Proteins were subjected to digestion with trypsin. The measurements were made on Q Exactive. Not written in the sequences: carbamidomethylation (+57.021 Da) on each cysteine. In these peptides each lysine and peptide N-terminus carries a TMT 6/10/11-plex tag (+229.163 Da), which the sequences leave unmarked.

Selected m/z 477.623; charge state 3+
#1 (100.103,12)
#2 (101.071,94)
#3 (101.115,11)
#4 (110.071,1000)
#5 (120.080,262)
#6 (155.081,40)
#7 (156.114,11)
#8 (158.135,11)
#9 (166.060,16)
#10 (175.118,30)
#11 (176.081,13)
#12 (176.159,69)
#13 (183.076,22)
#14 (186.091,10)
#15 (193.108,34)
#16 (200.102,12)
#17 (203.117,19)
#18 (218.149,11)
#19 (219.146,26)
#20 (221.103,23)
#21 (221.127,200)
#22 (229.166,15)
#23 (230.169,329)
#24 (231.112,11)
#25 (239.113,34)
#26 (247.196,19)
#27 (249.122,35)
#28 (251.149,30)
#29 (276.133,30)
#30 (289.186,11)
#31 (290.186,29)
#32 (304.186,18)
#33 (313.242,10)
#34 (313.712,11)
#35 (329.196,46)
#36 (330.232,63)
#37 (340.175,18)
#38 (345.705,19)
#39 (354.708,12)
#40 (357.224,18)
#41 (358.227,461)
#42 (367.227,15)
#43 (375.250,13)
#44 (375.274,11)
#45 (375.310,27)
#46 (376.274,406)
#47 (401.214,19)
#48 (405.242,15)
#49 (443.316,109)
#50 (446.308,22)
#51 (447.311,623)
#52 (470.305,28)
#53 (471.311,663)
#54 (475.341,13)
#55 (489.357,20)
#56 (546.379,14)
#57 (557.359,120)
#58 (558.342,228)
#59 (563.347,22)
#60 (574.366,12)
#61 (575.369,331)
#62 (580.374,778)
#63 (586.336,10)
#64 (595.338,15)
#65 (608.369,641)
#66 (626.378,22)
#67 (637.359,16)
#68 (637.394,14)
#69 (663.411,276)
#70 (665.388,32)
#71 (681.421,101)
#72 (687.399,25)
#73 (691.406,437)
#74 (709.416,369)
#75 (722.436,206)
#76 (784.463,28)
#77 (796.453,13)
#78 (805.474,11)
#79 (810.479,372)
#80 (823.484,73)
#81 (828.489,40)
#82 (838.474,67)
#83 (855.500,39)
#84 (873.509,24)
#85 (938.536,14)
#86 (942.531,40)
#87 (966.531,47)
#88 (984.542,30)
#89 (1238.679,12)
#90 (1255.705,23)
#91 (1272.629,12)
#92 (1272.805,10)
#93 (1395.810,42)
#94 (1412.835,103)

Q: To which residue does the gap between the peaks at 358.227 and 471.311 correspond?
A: A difference of 113.084 is observed; it matches leucine or isoleucine (L/I), residue mass 113.084.

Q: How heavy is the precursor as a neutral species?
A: The expression (m/z − 1.00728) × 3 evaluates to 1429.847 Da.

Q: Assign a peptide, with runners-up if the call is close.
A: QLHTFQAK 0.99

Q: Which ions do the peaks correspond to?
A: 101.071 (imm Q); 110.071 (imm H); 120.080 (imm F); 200.102 (internal-QA); 221.103 (internal-HT-H2O); 221.127 (internal-TF-CO); 230.169 (tag ion); 231.112 (internal-TF-H2O); 239.113 (internal-HT); 249.122 (internal-TF); 251.149 (internal-LH); 276.133 (internal-FQ); 330.232 (a(1)); 358.227 (b(1)); 376.274 (y(1)); 443.316 (a(2)); 447.311 (y(2)); 471.311 (b(2)); 557.359 (y(3)-H2O); 558.342 (y(3)-NH3); 575.369 (y(3)); 580.374 (a(3)); 608.369 (b(3)); 681.421 (a(4)); 691.406 (b(4)-H2O); 709.416 (b(4)); 722.436 (y(4)); 805.474 (y(5)-H2O); 823.484 (y(5)); 838.474 (b(5)-H2O); 942.531 (y(6)-H2O); 966.531 (b(6)-H2O); 984.542 (b(6))

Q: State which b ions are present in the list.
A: b1, b2, b3, b4 and b6.